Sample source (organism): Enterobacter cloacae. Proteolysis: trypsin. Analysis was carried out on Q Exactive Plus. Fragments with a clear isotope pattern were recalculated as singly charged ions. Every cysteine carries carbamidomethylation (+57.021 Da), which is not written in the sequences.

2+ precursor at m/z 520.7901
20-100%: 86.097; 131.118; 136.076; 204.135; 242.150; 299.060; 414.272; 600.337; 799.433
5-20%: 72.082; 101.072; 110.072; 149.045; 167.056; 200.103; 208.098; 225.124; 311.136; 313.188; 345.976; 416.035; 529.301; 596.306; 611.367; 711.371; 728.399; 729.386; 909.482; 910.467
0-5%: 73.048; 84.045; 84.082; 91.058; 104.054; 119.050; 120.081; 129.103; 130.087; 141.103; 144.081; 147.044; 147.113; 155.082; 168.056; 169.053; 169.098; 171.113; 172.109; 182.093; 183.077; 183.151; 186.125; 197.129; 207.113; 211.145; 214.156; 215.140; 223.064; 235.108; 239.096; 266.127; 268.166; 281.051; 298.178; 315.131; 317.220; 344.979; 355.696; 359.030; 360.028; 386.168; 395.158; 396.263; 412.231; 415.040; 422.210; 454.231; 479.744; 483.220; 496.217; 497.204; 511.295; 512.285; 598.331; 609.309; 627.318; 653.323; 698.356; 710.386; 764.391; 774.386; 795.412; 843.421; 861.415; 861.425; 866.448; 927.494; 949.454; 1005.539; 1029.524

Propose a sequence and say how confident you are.
- LQAQADPLGK, probability 99%

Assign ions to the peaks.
{"Imm-L/I": 86.097, "y_8": 799.433, "y_4": 414.272, "b_2": 242.150, "y_6": 600.337, "y_2": 204.135, "b_2-NH3": 225.124, "y_9-H2O": 909.482, "y_7-NH3": 711.371, "y_9-NH3": 910.467, "b_3": 313.188, "y_7": 728.399, "internal-QA": 200.103, "y_5": 529.301, "Imm-Q": 101.072, "internal-AQAD": 386.168, "y_1-H2O": 129.103, "a_2": 214.156, "y_4-H2O": 396.263, "Imm-K-NH3": 84.082, "internal-PLG": 268.166, "y_1": 147.113, "internal-PL": 211.145, "Imm-Q-NH3": 84.045, "internal-PL-CO": 183.151, "b_6": 627.318, "y_7-H2O": 710.386, "y_3": 317.220, "internal-QA-CO": 172.109, "y_2-H2O": 186.125, "y_9": 927.494, "y_1-NH3": 130.087, "internal-QAD": 315.131, "b_5": 512.285, "y_7-H2O++": 355.696, "internal-LG": 171.113}

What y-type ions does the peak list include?
y1, y2, y3, y4, y5, y6, y7, y8 and y9.